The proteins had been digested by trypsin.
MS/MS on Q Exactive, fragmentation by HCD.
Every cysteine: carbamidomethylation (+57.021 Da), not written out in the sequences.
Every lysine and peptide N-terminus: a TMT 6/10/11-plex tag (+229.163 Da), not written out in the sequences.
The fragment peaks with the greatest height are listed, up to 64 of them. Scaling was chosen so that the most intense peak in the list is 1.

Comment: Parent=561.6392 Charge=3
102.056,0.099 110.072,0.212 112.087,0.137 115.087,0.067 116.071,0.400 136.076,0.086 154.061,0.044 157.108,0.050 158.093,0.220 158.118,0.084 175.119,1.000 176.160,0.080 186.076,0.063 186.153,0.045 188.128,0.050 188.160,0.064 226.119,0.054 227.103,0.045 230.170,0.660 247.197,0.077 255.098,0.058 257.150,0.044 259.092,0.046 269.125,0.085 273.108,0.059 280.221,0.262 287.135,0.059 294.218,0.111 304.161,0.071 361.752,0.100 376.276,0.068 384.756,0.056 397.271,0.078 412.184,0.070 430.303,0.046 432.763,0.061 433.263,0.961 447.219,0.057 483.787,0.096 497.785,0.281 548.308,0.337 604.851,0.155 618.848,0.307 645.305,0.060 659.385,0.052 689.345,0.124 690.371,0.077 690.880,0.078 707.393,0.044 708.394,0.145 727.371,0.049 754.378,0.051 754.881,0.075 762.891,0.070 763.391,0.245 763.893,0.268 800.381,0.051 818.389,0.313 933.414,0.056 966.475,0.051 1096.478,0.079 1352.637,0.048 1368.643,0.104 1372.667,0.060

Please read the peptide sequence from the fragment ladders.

Precursor record: m/z 561.6392 | charge 3+ | neutral mass 1681.896 Da.

The y ladder begins at 19.018 (water plus a proton) and is read from the C-terminus:
y1 175.119: +156.101 = R
y2 304.161: +129.042 = E
y3 447.219: +143.058 = E(+14.02)
y5 689.345: +242.126 = a gap, perhaps E + L/I
y6 818.389: +129.044 = E
y7 933.414: +115.025 = D
y8 1096.478: +163.064 = Y
From the last y ion to the intact peptide (MH+): 586.43 = K(+229.16) with the terminal +229.16

That gives KYDE(242.126 Da)E(me)ER; these steps do not settle the rest.

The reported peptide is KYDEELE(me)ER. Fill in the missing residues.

242.126 = EL (calculated 242.127)
Its calculated mass is 1681.893 Da, and the precursor gives 1681.896.

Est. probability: 90%
Fragment ions: immonium E = 102.056; immonium R-17 = 112.087; immonium Y = 136.076; y1-18 = 157.108; y1-17 = 158.093; y1 = 175.119; cleaved tag = 230.170; E(me)E-18 internal = 255.098; LE(me) internal = 257.150; EE internal = 259.092; E(me)E internal = 273.108; y2-17 = 287.135; b1^2 = 294.218; y2 = 304.161; b3^2 = 433.263; y3 = 447.219; b4^2 = 497.785; b6^2 = 618.848; y5 = 689.345; b7^2 = 690.371; y6-18 = 800.381; y6 = 818.389; y7 = 933.414; y8 = 1096.478